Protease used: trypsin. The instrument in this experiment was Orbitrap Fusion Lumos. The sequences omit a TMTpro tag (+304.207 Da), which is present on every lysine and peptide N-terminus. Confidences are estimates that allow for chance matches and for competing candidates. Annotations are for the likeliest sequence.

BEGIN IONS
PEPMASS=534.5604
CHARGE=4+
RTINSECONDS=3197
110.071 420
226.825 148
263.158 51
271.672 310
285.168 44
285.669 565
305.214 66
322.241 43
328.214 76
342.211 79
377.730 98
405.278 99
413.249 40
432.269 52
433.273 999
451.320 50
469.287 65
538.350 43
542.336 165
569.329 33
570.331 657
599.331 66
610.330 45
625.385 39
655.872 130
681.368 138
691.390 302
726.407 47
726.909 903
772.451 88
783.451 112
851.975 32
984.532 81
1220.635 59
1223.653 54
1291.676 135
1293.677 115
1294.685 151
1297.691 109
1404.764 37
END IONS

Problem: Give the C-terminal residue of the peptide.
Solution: It is lysine (K).

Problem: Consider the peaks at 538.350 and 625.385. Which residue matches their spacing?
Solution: The gap comes to 87.035. The residue that fits is serine (S), residue mass 87.032.

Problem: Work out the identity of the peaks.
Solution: 451.320 [y(1)]; 538.350 [y(2)]; 625.385 [y(3)]; 772.451 [y(4)]; 984.532 [y(6)]; 599.331 [y(8)²⁺]; 655.872 [y(9)²⁺]; 691.390 [y(10)²⁺]; 726.909 [y(11)²⁺]; 783.451 [y(12)²⁺]; 851.975 [y(13)²⁺]; 433.273 [b(1)]; 570.331 [b(2)]; 285.669 [b(2)²⁺]; 342.211 [b(3)²⁺]; 377.730 [b(4)²⁺]; 413.249 [b(5)²⁺]; 405.278 [a(1)]; 542.336 [a(2)]; 110.071 [H immonium]; 305.214 [whole tag]

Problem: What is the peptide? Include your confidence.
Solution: QHIAALGRPDFSSK 99%

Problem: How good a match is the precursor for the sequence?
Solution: The calculated m/z equals 534.5609; accordingly, the error equals -0.9 ppm.

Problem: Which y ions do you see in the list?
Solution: y1, y2, y3, y4, y6, y8, y9, y10, y11, y12 and y13.